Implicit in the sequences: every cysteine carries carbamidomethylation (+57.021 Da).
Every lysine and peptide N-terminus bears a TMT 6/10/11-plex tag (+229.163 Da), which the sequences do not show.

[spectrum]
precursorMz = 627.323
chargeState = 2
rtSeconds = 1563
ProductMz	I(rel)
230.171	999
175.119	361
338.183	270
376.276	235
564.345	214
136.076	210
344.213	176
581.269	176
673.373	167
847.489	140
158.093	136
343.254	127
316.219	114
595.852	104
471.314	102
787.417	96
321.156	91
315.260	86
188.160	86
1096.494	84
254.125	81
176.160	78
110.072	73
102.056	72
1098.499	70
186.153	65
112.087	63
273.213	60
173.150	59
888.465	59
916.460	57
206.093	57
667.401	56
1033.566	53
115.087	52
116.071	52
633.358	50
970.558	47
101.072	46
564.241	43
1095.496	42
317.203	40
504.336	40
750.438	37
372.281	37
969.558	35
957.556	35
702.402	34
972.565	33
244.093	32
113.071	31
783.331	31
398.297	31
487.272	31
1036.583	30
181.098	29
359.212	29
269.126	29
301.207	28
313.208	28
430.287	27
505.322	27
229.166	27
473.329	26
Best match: LQSDNEYR - 0.99
Mods: only the fixed ones | Elemental formula: C50[13C]4H85N14[15N]O19 | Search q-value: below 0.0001 | Source protein: Nebulin-related-anchoring protein (Nrap, Q80XB4) | Protein positions: 1580-1587 | Protein's organism: Mus musculus | Precursor neutral mass: 1252.631 Da | Residues the ladder does not order: S3-D4
Ions assigned:
y1: 175.119
y2: 338.183
y4: 581.269
y6: 783.331
b1: 343.254
b2: 471.314
b4: 673.373
b5: 787.417
b6: 916.460
y1-NH3: 158.093
y2-NH3: 321.156
y4-NH3: 564.241
a1: 315.260
a6: 888.465
imm. Q: 101.072
imm. E: 102.056
imm. R-NH3: 112.087
imm. Y: 136.076
tag ion: 230.171

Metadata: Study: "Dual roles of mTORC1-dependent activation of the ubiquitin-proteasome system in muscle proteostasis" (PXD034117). Sample origin: Mus musculus. Proteolysis was carried out with trypsin. The measurements were made on Q Exactive HF.